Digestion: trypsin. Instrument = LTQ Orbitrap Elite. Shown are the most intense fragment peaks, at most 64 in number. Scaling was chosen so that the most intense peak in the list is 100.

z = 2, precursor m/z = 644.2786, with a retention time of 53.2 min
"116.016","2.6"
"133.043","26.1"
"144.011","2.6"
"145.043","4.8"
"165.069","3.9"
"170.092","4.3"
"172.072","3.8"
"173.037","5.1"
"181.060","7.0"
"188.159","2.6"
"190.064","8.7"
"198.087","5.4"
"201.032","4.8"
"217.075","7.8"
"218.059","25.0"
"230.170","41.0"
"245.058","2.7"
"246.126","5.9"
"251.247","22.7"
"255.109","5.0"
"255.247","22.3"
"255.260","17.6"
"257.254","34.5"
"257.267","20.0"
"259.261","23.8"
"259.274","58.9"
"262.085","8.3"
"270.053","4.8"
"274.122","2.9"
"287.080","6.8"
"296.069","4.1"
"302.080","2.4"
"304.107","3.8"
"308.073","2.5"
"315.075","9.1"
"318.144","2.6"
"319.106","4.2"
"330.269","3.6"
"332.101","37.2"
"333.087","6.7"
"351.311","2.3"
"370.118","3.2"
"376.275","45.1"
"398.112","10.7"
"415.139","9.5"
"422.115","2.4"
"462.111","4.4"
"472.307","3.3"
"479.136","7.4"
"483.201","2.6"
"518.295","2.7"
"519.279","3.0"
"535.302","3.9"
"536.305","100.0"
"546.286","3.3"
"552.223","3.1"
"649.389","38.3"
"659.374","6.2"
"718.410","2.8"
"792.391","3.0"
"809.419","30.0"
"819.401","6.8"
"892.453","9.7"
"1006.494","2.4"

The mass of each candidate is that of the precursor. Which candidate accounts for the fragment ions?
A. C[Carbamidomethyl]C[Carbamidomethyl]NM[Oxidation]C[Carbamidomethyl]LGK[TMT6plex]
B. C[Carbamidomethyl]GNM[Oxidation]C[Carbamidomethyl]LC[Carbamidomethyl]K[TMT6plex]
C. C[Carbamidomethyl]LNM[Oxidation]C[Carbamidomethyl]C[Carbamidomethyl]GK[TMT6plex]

B

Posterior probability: 99%
Annotated peaks: 376.275 [y1+], 536.305 [y2+], 649.389 [y3+], 809.419 [y4+], 218.059 [b2+], 332.101 [b3+], 479.136 [b4+], 518.295 [y2-H2O+], 519.279 [y2-NH3+], 792.391 [y4-NH3+], 892.453 [y5-CH4SO+], 1006.494 [y6-CH4SO+], 315.075 [b3-NH3+], 415.139 [b4-CH4SO+], 462.111 [b4-NH3+], 133.043 [a1+], 190.064 [a2+], 304.107 [a3+], 172.072 [GN internal], 246.126 [C[Carbamidomethyl]L-CO internal], 262.085 [NM[Oxidation] internal], 274.122 [C[Carbamidomethyl]L internal], 308.073 [M[Oxidation]C[Carbamidomethyl] internal], 319.106 [GNM[Oxidation] internal], 422.115 [NM[Oxidation]C[Carbamidomethyl] internal], 230.170 [intact tag]